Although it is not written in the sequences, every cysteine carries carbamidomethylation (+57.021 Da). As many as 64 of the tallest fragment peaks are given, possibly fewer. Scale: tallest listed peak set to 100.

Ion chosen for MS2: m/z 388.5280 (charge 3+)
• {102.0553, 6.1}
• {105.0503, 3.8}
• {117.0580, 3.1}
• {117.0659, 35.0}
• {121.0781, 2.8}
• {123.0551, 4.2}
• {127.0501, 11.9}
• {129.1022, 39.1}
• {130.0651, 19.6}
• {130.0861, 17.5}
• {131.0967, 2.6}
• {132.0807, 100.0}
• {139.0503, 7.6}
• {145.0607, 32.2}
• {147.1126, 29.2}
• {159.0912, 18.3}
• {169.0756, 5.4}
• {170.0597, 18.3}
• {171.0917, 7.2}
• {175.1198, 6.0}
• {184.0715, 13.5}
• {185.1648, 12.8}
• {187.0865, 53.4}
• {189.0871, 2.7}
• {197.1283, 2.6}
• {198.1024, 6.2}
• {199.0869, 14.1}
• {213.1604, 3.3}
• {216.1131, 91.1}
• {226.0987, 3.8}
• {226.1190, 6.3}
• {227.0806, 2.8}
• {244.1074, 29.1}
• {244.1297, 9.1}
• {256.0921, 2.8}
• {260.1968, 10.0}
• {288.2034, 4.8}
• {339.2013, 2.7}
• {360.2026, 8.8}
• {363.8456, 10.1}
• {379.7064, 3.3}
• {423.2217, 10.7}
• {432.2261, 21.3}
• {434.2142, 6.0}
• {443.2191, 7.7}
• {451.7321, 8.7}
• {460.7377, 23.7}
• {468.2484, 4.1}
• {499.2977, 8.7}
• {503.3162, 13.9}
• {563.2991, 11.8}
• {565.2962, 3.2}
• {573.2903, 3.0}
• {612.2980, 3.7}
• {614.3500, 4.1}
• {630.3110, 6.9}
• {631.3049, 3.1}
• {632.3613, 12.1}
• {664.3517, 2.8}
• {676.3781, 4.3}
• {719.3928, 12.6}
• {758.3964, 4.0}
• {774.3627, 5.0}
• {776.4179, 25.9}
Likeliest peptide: GWGSGSEDKLK (99%)
Modifications: none
Calculated monoisotopic mass: 1162.5619 Da
Cleavages seen: 8 of 10
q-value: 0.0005
Specificity: one end was not made by the enzyme
Peak identities:
• {102.0553, 6.1} = imm E
• {105.0503, 3.8} = n/a
• {117.0580, 3.1} = n/a
• {117.0659, 35.0} = n/a
• {121.0781, 2.8} = n/a
• {123.0551, 4.2} = n/a
• {127.0501, 11.9} = n/a
• {129.1022, 39.1} = y_1-H2O
• {130.0651, 19.6} = n/a
• {130.0861, 17.5} = y_1-NH3
• {131.0967, 2.6} = n/a
• {132.0807, 100.0} = n/a
• {139.0503, 7.6} = n/a
• {145.0607, 32.2} = n/a
• {147.1126, 29.2} = y_1
• {159.0912, 18.3} = imm W
• {169.0756, 5.4} = n/a
• {170.0597, 18.3} = n/a
• {171.0917, 7.2} = n/a
• {175.1198, 6.0} = n/a
• {184.0715, 13.5} = n/a
• {185.1648, 12.8} = n/a
• {187.0865, 53.4} = n/a
• {189.0871, 2.7} = n/a
• {197.1283, 2.6} = n/a
• {198.1024, 6.2} = n/a
• {199.0869, 14.1} = n/a
• {213.1604, 3.3} = n/a
• {216.1131, 91.1} = a_2
• {226.0987, 3.8} = b_2-H2O
• {226.1190, 6.3} = n/a
• {227.0806, 2.8} = n/a
• {244.1074, 29.1} = b_2
• {244.1297, 9.1} = n/a
• {256.0921, 2.8} = n/a
• {260.1968, 10.0} = y_2
• {288.2034, 4.8} = n/a
• {339.2013, 2.7} = n/a
• {360.2026, 8.8} = y_6 2+
• {363.8456, 10.1} = n/a
• {379.7064, 3.3} = y_7-H2O 2+
• {423.2217, 10.7} = y_8-H2O 2+
• {432.2261, 21.3} = y_8 2+
• {434.2142, 6.0} = n/a
• {443.2191, 7.7} = n/a
• {451.7321, 8.7} = y_9-H2O 2+
• {460.7377, 23.7} = y_9 2+
• {468.2484, 4.1} = n/a
• {499.2977, 8.7} = n/a
• {503.3162, 13.9} = y_4
• {563.2991, 11.8} = n/a
• {565.2962, 3.2} = n/a
• {573.2903, 3.0} = n/a
• {612.2980, 3.7} = n/a
• {614.3500, 4.1} = y_5-H2O
• {630.3110, 6.9} = n/a
• {631.3049, 3.1} = n/a
• {632.3613, 12.1} = y_5
• {664.3517, 2.8} = n/a
• {676.3781, 4.3} = n/a
• {719.3928, 12.6} = y_6
• {758.3964, 4.0} = y_7-H2O
• {774.3627, 5.0} = n/a
• {776.4179, 25.9} = y_7

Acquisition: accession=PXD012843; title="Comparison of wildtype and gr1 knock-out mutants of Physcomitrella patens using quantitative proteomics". Organism: Physcomitrium patens. The sample: material: protonema; treatment: low light; mixed genotypes: wild type background (plastid roGFP2 sensor line) and gr1 knockout. Proteolysis: trypsin. The instrument was Q Exactive, and the fragmentation method was HCD.